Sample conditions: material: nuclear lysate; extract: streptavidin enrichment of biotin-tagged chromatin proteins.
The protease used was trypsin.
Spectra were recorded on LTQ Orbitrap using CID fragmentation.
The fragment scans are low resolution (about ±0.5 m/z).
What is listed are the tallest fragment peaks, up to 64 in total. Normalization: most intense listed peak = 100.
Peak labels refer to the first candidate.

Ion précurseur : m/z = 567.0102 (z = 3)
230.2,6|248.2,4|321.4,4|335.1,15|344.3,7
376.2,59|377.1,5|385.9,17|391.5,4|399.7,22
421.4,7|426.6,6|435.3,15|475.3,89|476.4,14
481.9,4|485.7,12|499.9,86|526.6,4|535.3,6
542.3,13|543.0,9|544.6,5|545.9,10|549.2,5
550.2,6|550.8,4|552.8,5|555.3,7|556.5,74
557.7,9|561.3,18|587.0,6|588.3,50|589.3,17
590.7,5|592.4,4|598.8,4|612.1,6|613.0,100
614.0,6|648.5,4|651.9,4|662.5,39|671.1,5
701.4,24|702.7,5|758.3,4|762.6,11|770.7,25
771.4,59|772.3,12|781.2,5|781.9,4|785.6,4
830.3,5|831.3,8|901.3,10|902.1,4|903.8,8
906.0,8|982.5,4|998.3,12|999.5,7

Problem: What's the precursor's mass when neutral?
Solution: 1698.009 Da [(m/z − 1.00728) × 3].

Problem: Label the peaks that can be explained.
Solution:
376.2 → y1
475.3 → y2
588.3 → y3
701.4 → y4
335.1 → b4^2
399.7 → b5^2
435.3 → b6^2
998.3 → b7
499.9 → b7^2
556.5 → b8^2
613.0 → b9^2
662.5 → b10^2
561.3 → p-H2O^3
377.1 → y1 isotope
476.4 → y2 isotope
589.3 → y3 isotope
999.5 → b7 isotope

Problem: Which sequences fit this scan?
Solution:
* (tmt)-RPGEEAELLVK(tmt)	0.99